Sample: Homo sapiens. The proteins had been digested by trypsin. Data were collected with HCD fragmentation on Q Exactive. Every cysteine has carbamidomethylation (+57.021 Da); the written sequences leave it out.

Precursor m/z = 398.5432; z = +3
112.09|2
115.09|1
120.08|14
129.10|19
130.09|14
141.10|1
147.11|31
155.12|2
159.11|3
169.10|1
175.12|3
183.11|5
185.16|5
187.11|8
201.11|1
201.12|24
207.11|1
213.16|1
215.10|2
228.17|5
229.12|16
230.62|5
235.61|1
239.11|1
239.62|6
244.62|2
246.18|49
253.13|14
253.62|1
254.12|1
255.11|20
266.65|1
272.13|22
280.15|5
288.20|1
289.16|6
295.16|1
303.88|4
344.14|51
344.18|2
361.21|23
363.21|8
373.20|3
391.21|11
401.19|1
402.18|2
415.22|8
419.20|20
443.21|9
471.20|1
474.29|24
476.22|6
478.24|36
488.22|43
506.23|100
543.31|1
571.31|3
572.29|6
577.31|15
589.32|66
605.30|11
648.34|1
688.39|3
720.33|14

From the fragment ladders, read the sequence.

Converting the precursor at m/z 398.5432 (3+) to neutral mass gives 1192.608 Da.

y ladder as read from the C-terminus, with water plus a proton (19.018) as the base:
y1 147.11: +128.09 = K
y2 246.18: +99.07 = V
y3 361.21: +115.03 = D
y4 474.29: +113.08 = L/I
y5 589.32: +115.03 = a gap consistent with D
y6 688.39: +99.07 = V
Subtracting the last y ion from MH+: 505.23 = an open gap

b ions read from the N-terminal end; the starting point is a proton (1.007):
b2 272.13: +271.12 = perhaps D + R (order unknown)
b3 419.20: +147.07 = F
b4 506.23: +87.03 = S
b5 605.30: +99.07 = V
b6 720.33: +115.03 = a gap consistent with D

These steps get as far as [271.12]FSV[115.03]LDVK, leaving the gaps open. Any L could be I.

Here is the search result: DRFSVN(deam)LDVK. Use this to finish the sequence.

DR weighs 271.128, for the gap of 271.12.
N(deam) weighs 115.027, for the gap of 115.03.
Its calculated mass is 1192.609 Da, and the precursor gives 1192.608.

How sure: very strong, 99%
Peak identities: imm R-NH3 = 112.09 | imm F = 120.08 | y1-H2O = 129.10 | y1-NH3 = 130.09 | y1 = 147.11 | internal-SV-CO = 159.11 | internal-SV-H2O = 169.10 | internal-SV = 187.11 | internal-N(deam)L-CO = 201.12 | internal-VN(deam) = 215.10 | y2-H2O = 228.17 | internal-N(deam)L = 229.12 | b4-H2O²⁺ = 244.62 | y2 = 246.18 | b4²⁺ = 253.62 | b2-H2O = 254.12 | b2-NH3 = 255.11 | b2 = 272.13 | y5²⁺ = 295.16 | internal-N(deam)LD = 344.14 | y3-NH3 = 344.18 | y3 = 361.21 | a3 = 391.21 | b3-H2O = 401.19 | b3-NH3 = 402.18 | internal-SVN(deam)L = 415.22 | b3 = 419.20 | internal-VN(deam)LD = 443.21 | y4 = 474.29 | a4 = 478.24 | b4-H2O = 488.22 | b4 = 506.23 | y5-H2O = 571.31 | y5-NH3 = 572.29 | a5 = 577.31 | y5 = 589.32 | b5 = 605.30 | y6 = 688.39 | b6 = 720.33